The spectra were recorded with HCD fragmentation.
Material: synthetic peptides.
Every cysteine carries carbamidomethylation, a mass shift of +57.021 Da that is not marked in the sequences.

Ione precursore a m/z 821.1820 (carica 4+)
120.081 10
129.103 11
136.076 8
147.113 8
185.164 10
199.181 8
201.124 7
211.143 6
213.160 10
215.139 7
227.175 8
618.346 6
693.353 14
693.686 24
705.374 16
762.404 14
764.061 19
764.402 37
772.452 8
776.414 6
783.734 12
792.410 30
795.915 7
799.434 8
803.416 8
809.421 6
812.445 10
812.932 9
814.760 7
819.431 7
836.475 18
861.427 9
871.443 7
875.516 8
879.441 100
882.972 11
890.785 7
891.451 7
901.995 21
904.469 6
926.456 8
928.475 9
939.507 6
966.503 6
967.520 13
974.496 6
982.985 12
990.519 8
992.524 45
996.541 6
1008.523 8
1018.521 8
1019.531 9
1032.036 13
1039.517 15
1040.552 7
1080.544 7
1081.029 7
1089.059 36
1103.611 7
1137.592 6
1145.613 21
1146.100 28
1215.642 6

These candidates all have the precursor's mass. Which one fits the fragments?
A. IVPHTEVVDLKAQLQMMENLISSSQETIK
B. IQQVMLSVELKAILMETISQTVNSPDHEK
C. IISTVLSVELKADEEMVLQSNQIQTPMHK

A.

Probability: 99%
Assignments:
129.103	y1-H2O
147.113	y1
185.164	a2
199.181	int LI-CO
201.124	int IS
213.160	b2
215.139	int TI
227.175	int LI
618.346	y5
705.374	y6
772.452	b14++
792.410	y7
836.475	b15++
861.427	y8-H2O
879.441	y8
901.995	b16++
926.456	y16++
967.520	b17++
974.496	b26+++
990.519	b9
992.524	y9
1032.036	b18++
1080.544	b19-NH3++
1089.059	b19++
1103.611	b10
1137.592	y20-H2O++